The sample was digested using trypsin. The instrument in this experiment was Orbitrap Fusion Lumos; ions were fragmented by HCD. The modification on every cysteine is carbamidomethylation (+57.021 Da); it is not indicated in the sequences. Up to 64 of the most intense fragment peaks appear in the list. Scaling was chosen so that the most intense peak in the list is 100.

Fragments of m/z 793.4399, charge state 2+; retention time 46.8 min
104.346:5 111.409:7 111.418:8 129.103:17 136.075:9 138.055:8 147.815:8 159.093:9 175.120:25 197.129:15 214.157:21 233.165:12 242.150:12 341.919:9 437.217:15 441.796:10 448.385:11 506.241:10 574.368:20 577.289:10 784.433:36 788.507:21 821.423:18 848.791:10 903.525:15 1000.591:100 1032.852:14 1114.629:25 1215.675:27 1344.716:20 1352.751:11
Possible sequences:
* QLETNPDTIASIKR 99%
Modified residues: none
Chemical formula: C67H116N20O24
Error: +11.4 ppm
Intensity explained: 60%
Cleavages seen: 8 of 13
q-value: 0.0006
Assigned peaks:
ion	m/z
y1+	175.120
a2+	214.157
b2+	242.150
y5+	574.368
p-H2O++	784.433
y7+	788.507
y8+	903.525
y9+	1000.591
y10+	1114.629
y11+	1215.675
y12+	1344.716